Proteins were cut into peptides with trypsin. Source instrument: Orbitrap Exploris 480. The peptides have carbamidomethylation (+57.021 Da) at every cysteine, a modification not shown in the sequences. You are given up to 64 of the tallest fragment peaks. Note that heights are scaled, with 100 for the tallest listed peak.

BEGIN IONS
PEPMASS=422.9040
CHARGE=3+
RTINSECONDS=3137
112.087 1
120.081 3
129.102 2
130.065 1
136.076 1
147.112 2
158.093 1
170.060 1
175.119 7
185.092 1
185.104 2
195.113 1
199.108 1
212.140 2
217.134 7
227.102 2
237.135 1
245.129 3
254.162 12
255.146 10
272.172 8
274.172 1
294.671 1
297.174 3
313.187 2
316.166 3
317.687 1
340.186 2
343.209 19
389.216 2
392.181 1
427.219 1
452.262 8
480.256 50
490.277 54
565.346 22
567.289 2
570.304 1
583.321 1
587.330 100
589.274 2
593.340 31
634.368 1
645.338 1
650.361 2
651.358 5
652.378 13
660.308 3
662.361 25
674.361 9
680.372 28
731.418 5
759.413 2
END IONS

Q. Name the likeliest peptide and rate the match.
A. PRPELSPFAPR
Estimated probability: 99%

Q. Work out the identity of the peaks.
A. imm(R-NH3) (112.087), imm(F) (120.081), y1-NH3 (158.093), y1 (175.119), SP internal (185.092), PE-CO internal (199.108), PF-CO internal (217.134), PE internal (227.102), b2-NH3 (237.135), PF internal (245.129), b2 (254.162), y2-NH3 (255.146), y2 (272.172), b5^2 (297.174), PFA internal (316.166), PEL internal (340.186), y3 (343.209), b7^2 (389.216), PELS internal (427.219), a4 (452.262), b4 (480.256), y4 (490.277), a5 (565.346), y5-NH3 (570.304), y5 (587.330), b5 (593.340), a6 (652.378), b6-H2O (662.361), y6 (674.361), b6 (680.372), b7-H2O (759.413)

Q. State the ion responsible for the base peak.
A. m/z 587.330 is y5: the last 5 residues (PFAPR), charge 1+.